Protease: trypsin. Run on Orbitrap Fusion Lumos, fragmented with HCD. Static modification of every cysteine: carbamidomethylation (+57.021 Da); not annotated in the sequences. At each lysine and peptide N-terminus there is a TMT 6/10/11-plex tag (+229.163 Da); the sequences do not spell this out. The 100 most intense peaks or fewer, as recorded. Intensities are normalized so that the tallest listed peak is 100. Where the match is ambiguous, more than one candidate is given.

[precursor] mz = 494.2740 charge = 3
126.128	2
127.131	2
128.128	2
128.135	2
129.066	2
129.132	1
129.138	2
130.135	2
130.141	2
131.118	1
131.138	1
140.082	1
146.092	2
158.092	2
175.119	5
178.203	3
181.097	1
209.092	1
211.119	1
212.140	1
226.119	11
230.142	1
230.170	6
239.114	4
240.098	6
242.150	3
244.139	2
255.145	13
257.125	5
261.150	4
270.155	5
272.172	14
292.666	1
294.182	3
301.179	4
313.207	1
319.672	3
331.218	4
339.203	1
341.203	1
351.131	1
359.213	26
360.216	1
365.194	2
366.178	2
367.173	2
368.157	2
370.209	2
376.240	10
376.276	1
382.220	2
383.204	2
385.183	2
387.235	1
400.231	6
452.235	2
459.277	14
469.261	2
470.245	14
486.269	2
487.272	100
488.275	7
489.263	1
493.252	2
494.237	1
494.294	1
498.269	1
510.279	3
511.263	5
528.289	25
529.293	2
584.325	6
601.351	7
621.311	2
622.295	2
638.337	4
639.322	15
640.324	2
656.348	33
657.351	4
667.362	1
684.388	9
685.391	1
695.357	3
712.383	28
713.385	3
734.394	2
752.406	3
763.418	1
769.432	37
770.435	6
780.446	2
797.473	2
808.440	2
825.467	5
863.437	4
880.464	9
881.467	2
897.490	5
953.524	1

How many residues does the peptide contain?
The peptide has 10 residues.

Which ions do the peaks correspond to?
175.119 is y1 +R, 272.172 is y2 +P, 400.231 is y3 +Q, 528.289 is y4 +Q, 656.348 is y5 +Q, 769.432 is y6 +L, 897.490 is y7 +Q, 359.213 is b1 +E, 487.272 is b2 +Q, 584.325 is b3 +P, 712.383 is b4 +Q, 825.467 is b5 +L, 953.524 is b6 +Q, 158.092 is y1-NH3, 255.145 is y2-NH3, 382.220 is y3-H2O, 383.204 is y3-NH3, 510.279 is y4-H2O, 511.263 is y4-NH3, 639.322 is y5-NH3, 752.406 is y6-NH3, 880.464 is y7-NH3, 489.263 is y8-NH3^2+, 469.261 is b2-H2O, 470.245 is b2-NH3, 695.357 is b4-NH3, 808.440 is b5-NH3, 331.218 is a1, 459.277 is a2, 684.388 is a4, 797.473 is a5, 226.119 is int QP, 242.150 is int QL, 257.125 is int QQ, 339.203 is int PQL, 370.209 is int QLQ, 385.183 is int QQQ, 498.269 is int QLQQ, 230.170 is intact tag, 126.128 is reporter, 127.131 is reporter, 128.128 is reporter, 128.135 is reporter, 129.132 is reporter, 129.138 is reporter, 130.135 is reporter, 130.141 is reporter, 131.138 is reporter, 360.216 is b1 isotope, 488.275 is b2 isotope, 529.293 is y4 isotope, 640.324 is y5-NH3 isotope, 657.351 is y5 isotope, 685.391 is a4 isotope, 713.385 is b4 isotope, 770.435 is y6 isotope, 881.467 is y7-NH3 isotope

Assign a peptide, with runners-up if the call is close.
EQPQLQQQPR - 0.99